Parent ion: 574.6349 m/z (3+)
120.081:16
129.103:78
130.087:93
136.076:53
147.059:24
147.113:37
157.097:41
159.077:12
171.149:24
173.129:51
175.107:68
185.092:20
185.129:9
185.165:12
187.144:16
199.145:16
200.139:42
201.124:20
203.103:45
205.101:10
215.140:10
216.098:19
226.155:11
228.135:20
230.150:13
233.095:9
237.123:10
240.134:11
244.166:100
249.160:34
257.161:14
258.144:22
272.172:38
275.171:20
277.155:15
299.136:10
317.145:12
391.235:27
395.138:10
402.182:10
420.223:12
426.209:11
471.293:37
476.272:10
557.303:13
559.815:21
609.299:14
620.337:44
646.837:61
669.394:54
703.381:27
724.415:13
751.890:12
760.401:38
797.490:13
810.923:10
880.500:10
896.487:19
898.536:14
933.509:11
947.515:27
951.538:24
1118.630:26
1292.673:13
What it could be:
1) TTNLC[Propionamide]GYTKPTPVQK, 90%
Intensity explained: 56%; Backbone bonds with an ion: 11 of 14; Taxon: Ectocarpus siliculosus
Fragment ions: y1 (147.113); y2 (275.171); y4 (471.293); y6 (669.394); y7 (797.490); y8 (898.536); y10 (1118.630); y10 2+ (559.815); y11 (1292.673); y11 2+ (646.837); y12 2+ (703.381); y13 2+ (760.401); y14 2+ (810.923); b2 (203.103); b3 (317.145); y1-H2O (129.103); y1-NH3 (130.087); y2-H2O (257.161); y2-NH3 (258.144); y13-NH3 2+ (751.890); b2-H2O (185.092); b3-H2O (299.136); a2 (175.107); internal NL-CO (200.139); internal TN (216.098); internal KP (226.155); internal NL (228.135); internal TK (230.150); internal C[Propionamide]GY (395.138); internal NLC[Propionamide] (402.182); immonium Y (136.076)

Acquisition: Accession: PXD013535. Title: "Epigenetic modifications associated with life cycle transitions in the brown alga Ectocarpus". The biological material was derived from Ectocarpus siliculosus. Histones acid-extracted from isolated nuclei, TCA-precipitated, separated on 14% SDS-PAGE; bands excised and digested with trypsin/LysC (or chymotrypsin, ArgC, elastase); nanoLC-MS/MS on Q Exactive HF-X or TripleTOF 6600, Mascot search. Experimental condition: strain: Ec32; material: histones from isolated nuclei; extract: acid-extracted histones, SDS-PAGE gel band, protease digest. Peptides were generated by digestion with trypsin. Data were collected with HCD fragmentation on Q Exactive HF-X.